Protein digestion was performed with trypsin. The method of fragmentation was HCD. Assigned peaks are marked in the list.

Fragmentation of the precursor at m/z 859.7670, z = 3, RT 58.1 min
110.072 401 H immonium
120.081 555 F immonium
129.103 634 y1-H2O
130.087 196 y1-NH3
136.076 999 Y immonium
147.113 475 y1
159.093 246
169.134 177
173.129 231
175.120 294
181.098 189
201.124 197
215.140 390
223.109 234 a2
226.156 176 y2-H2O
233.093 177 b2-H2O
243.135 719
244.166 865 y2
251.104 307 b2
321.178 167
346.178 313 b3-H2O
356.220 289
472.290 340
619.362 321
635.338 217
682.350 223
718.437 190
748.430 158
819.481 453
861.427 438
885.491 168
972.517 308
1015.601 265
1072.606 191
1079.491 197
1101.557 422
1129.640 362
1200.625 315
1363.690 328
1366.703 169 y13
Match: YSLADSQSFVLSGPHNDTTSILPK - 60%
Neutral mass: 2576.279 Da